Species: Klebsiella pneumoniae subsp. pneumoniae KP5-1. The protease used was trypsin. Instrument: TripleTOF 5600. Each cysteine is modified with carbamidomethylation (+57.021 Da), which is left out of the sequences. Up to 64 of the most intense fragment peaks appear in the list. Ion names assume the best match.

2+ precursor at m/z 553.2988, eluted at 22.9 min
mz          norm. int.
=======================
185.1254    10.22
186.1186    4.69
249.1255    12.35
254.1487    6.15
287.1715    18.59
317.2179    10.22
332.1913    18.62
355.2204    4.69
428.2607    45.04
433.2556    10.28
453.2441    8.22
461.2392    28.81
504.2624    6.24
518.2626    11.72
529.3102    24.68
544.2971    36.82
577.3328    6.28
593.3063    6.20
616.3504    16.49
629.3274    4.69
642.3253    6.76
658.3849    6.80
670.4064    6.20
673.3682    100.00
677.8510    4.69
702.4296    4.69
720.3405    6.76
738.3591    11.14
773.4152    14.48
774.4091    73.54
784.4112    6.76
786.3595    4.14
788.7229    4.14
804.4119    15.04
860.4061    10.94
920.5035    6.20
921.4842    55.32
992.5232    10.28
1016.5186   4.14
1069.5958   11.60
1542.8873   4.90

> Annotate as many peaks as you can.
428.2607 -> y4, 529.3102 -> y5 +T, 616.3504 -> y6 +S, 673.3682 -> y7 +G, 774.4091 -> y8 +T, 921.4842 -> y9 +F, 461.2392 -> y9 2+, 992.5232 -> y10 +A, 185.1254 -> b2 +LA, 332.1913 -> b3 +F, 433.2556 -> b4 +T, 544.2971 -> precursor-H2O 2+, 249.1255 -> internal FT, 254.1487 -> internal PVG

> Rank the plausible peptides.
LAFTGSTPVGR [near certain]

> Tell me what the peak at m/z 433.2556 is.
The peak at m/z 433.2556 is assigned to b4, which represents the first 4 residues (LAFT), charge 1+.

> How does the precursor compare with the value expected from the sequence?
The calculated m/z is 553.3037, so the error is -8.8 ppm.

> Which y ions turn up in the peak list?
y4, y5, y6, y7, y8, y9 and y10.